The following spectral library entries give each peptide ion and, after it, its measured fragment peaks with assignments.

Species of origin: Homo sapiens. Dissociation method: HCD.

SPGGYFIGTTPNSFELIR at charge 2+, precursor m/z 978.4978
m/z 101.071 intensidad 22
m/z 110.071 intensidad 28
m/z 120.081 intensidad 175 imm. F
m/z 129.102 intensidad 21
m/z 136.076 intensidad 205 imm. Y
m/z 155.081 intensidad 33 internal PG
m/z 157.097 intensidad 172 a2
m/z 159.091 intensidad 21
m/z 167.081 intensidad 18 b2-H2O
m/z 169.097 intensidad 22
m/z 171.113 intensidad 57 internal IG
m/z 173.128 intensidad 32
m/z 175.119 intensidad 180 y1
m/z 185.092 intensidad 78 b2
m/z 199.179 intensidad 18
m/z 201.123 intensidad 54
m/z 212.102 intensidad 147 internal PN
m/z 224.102 intensidad 85 b3-H2O
m/z 228.133 intensidad 22
m/z 229.129 intensidad 81
m/z 233.164 intensidad 33
m/z 242.113 intensidad 98 b3
m/z 242.152 intensidad 18
m/z 244.092 intensidad 18
m/z 244.166 intensidad 20
m/z 249.098 intensidad 22
m/z 254.112 intensidad 19
m/z 270.181 intensidad 75
m/z 278.112 intensidad 31 internal GGY
m/z 281.124 intensidad 27 b4-H2O
m/z 283.145 intensidad 22 internal YF-CO
m/z 288.203 intensidad 54 y2
m/z 299.135 intensidad 190 b4
m/z 311.139 intensidad 18 internal YF
m/z 316.159 intensidad 18
m/z 325.187 intensidad 19
m/z 347.172 intensidad 199
m/z 368.156 intensidad 33
m/z 375.166 intensidad 167 internal PGGY
m/z 390.210 intensidad 21
m/z 399.168 intensidad 99
m/z 401.288 intensidad 96 y3
m/z 417.177 intensidad 48
m/z 427.161 intensidad 89
m/z 434.203 intensidad 313 a5
m/z 444.189 intensidad 119 b5-H2O
m/z 462.199 intensidad 265 b5
m/z 494.241 intensidad 113
m/z 522.235 intensidad 126 internal PGGYF
m/z 523.232 intensidad 19
m/z 530.260 intensidad 29
m/z 530.332 intensidad 30 y4
m/z 542.298 intensidad 17
m/z 546.227 intensidad 24
m/z 563.270 intensidad 21
m/z 564.247 intensidad 71
m/z 581.273 intensidad 162 a6
m/z 591.256 intensidad 187 b6-H2O
m/z 609.265 intensidad 245 b6
m/z 635.316 intensidad 54 internal PGGYFI
m/z 644.311 intensidad 21
m/z 677.319 intensidad 26
m/z 689.319 intensidad 26
m/z 694.355 intensidad 113 a7
m/z 704.338 intensidad 85 b7-H2O
m/z 716.387 intensidad 17
m/z 722.347 intensidad 118 b7
m/z 761.351 intensidad 18 b8-H2O
m/z 764.418 intensidad 33
m/z 767.398 intensidad 18
m/z 775.400 intensidad 17
m/z 817.449 intensidad 58
m/z 880.414 intensidad 17 b9
m/z 916.473 intensidad 18
m/z 945.509 intensidad 160
m/z 946.499 intensidad 90
m/z 958.490 intensidad 26 y8-NH3
m/z 975.523 intensidad 537 y8
m/z 1032.542 intensidad 65
m/z 1058.592 intensidad 102
m/z 1059.575 intensidad 79
m/z 1076.568 intensidad 189 y9
m/z 1177.618 intensidad 195 y10
m/z 1190.606 intensidad 29
m/z 1211.511 intensidad 18
m/z 1216.622 intensidad 72 y11-H2O
m/z 1217.608 intensidad 64 y11-NH3
m/z 1228.687 intensidad 30
m/z 1229.689 intensidad 74
m/z 1234.642 intensidad 999 y11
m/z 1329.722 intensidad 22 y12-H2O
m/z 1347.725 intensidad 319 y12
m/z 1477.795 intensidad 21
m/z 1494.795 intensidad 225 y13
m/z 1495.801 intensidad 264 y13 iso1
m/z 1496.778 intensidad 62
m/z 1573.777 intensidad 22
m/z 1657.881 intensidad 21
m/z 1714.849 intensidad 23
m/z 1772.870 intensidad 33
Match confidence: high, 99%

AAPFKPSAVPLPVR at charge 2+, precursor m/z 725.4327
m/z 120.081 intensidad 16 imm. F
m/z 129.102 intensidad 278
m/z 130.086 intensidad 13
m/z 136.075 intensidad 17
m/z 141.102 intensidad 11 internal AP-CO
m/z 147.112 intensidad 27
m/z 159.091 intensidad 11
m/z 169.097 intensidad 24 internal AP
m/z 169.134 intensidad 15 internal VP-CO
m/z 175.119 intensidad 60 y1
m/z 180.102 intensidad 11
m/z 197.128 intensidad 15 internal VP
m/z 199.180 intensidad 18
m/z 217.133 intensidad 204 internal PF-CO
m/z 226.118 intensidad 11
m/z 240.134 intensidad 73 b3
m/z 245.128 intensidad 207 internal PF
m/z 255.145 intensidad 60
m/z 256.129 intensidad 19 internal PSA
m/z 267.116 intensidad 14
m/z 272.172 intensidad 18
m/z 276.171 intensidad 121 internal FK
m/z 308.161 intensidad 15
m/z 316.165 intensidad 21 internal APF
m/z 327.202 intensidad 13
m/z 340.861 intensidad 10
m/z 342.202 intensidad 11
m/z 354.213 intensidad 42 y3-NH3
m/z 355.198 intensidad 31 internal PSAV
m/z 359.207 intensidad 19 a4
m/z 371.240 intensidad 22 y3
m/z 373.223 intensidad 202 internal PFK
m/z 387.201 intensidad 11 b4
m/z 407.263 intensidad 13 internal VPLP
m/z 444.259 intensidad 14 internal APFK
m/z 455.735 intensidad 11
m/z 467.263 intensidad 12
m/z 468.288 intensidad 17 y9++
m/z 483.292 intensidad 21
m/z 487.731 intensidad 10
m/z 499.268 intensidad 20
m/z 503.155 intensidad 20
m/z 516.294 intensidad 13
m/z 523.330 intensidad 12 y10-H2O++
m/z 532.334 intensidad 52 y10++
m/z 553.343 intensidad 12
m/z 564.350 intensidad 11 y5-NH3
m/z 571.348 intensidad 11
m/z 581.377 intensidad 114 y5
m/z 622.342 intensidad 18
m/z 654.397 intensidad 26 y12++
m/z 661.865 intensidad 15
m/z 680.446 intensidad 20 y6
m/z 689.914 intensidad 12 y13++
m/z 700.377 intensidad 12
m/z 721.411 intensidad 26
m/z 727.417 intensidad 16
m/z 751.484 intensidad 18 y7
m/z 799.443 intensidad 38
m/z 834.498 intensidad 22
m/z 838.515 intensidad 43 y8
m/z 912.529 intensidad 21
m/z 917.556 intensidad 27 y9-H2O
m/z 935.567 intensidad 999 y9
m/z 944.467 intensidad 12
m/z 947.580 intensidad 13
m/z 1059.596 intensidad 28
m/z 1063.661 intensidad 49 y10
m/z 1142.640 intensidad 11
m/z 1210.727 intensidad 36 y11
m/z 1307.781 intensidad 27 y12
Match confidence: high, 98%

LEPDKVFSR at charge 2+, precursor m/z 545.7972
m/z 129.102 intensidad 52
m/z 175.119 intensidad 31 y1
m/z 185.092 intensidad 31 internal PD-CO
m/z 197.128 intensidad 17
m/z 213.087 intensidad 64 internal PD
m/z 215.139 intensidad 309 a2
m/z 226.119 intensidad 17
m/z 243.133 intensidad 158 b2
m/z 244.130 intensidad 27 internal DK
m/z 262.150 intensidad 23 y2
m/z 310.181 intensidad 14 y5-NH3++
m/z 318.694 intensidad 58 y5++
m/z 323.170 intensidad 13
m/z 341.181 intensidad 52 internal PDK
m/z 376.207 intensidad 34 y6++
m/z 393.734 intensidad 14
m/z 409.218 intensidad 153 y3
m/z 415.728 intensidad 67 y7-H2O++
m/z 422.239 intensidad 19
m/z 424.734 intensidad 999 y7++
m/z 440.249 intensidad 48 internal PDKV
m/z 480.249 intensidad 139 y8-H2O++
m/z 489.255 intensidad 19 y8++
m/z 508.287 intensidad 175 y4
m/z 527.787 intensidad 34
m/z 636.381 intensidad 252 y5
m/z 751.407 intensidad 139 y6
m/z 830.448 intensidad 10 y7-H2O
m/z 831.439 intensidad 19 y7-NH3
m/z 848.460 intensidad 602 y7
m/z 977.499 intensidad 12 y8
Match confidence: high, 99%